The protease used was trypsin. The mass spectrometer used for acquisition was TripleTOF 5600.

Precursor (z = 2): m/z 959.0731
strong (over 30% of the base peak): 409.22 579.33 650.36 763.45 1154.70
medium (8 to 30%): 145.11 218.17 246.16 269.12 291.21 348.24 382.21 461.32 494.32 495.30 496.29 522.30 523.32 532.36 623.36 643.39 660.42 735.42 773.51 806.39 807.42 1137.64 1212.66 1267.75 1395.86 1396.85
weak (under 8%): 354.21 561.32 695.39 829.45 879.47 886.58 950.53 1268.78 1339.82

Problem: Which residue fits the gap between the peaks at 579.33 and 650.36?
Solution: gap=71.03; residue=alanine (A); residue mass=71.04

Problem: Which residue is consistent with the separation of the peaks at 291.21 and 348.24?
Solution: The two peaks differ by 57.03; this matches glycine (G), residue mass 57.02.

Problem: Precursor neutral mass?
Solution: 1916.132 Da [(m/z − 1.00728) × 2].

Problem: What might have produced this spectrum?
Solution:
1) [iTRAQ4plex]-TYIGALPGNILQALGK[iTRAQ4plex] (confidence 0.99)

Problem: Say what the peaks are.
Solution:
mz,ion
145.11,cleaved tag
218.17,a1
246.16,b1
291.21,y1
348.24,y2
382.21,internal LPGN
409.22,b2
461.32,y3
494.32,a3
495.30,internal PGNIL
522.30,b3
532.36,y4
561.32,b4-18
579.33,b4
643.39,y5-17
650.36,b5
660.42,y5
763.45,b6
773.51,y6
886.58,y7
1154.70,y10
1395.86,y13

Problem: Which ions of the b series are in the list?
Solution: b1, b2, b3, b4, b5 and b6.

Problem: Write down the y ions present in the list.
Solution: y1, y2, y3, y4, y5, y6, y7, y10 and y13.

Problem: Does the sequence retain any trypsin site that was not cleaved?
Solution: No, none.

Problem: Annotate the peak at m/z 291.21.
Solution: m/z 291.21 = y1; the last residue (K), charge 1+.